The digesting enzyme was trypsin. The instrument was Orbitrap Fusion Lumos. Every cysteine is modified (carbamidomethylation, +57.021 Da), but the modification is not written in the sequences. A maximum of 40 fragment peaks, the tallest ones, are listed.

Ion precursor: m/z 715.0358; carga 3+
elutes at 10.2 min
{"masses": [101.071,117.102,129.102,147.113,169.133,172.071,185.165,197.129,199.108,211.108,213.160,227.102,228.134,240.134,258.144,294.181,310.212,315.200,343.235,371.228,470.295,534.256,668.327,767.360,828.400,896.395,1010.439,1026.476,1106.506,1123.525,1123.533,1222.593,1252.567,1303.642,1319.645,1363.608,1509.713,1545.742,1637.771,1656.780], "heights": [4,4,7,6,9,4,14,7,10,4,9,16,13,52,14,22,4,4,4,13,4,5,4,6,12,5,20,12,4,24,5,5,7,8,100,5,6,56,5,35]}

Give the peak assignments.
  147.113 y1+ +K
  294.181 y2+ +F
  767.360 y6+
  896.395 y7+ +E
  1010.439 y8+ +N
  1123.525 y9+ +L
  1222.593 y10+ +V
  1319.645 y11+ +P
  1545.742 y13+ +PE
  258.144 b3+ +GTV
  371.228 b4+ +I
  470.295 b5+ +V
  129.102 y1-H2O+
  1106.506 y9-NH3+
  1656.780 y14-NH3+
  828.400 y14-H2O++
  240.134 b3-H2O+
  343.235 a4+
  169.133 PV-CO internal
  185.165 VI-CO internal
  197.129 PV internal
  199.108 PE-CO internal
  213.160 VI internal
  227.102 PE internal
  228.134 VQ internal
  310.212 PVL internal
  668.327 PVLNED internal
  101.071 Q immonium

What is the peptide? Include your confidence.
GTVIVQPEPVLNEDKDDFK (0.99)

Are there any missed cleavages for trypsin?
The missed-cleavage count is 1, with no cut after K15.

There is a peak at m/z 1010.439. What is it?
The peak at m/z 1010.439 is assigned to y8+, which represents the last 8 residues (NEDKDDFK), charge 1+.

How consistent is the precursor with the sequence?
theoretical_mz=715.0354; error=+0.5 ppm.

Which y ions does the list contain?
y1, y2, y6, y7, y8, y9, y10, y11 and y13.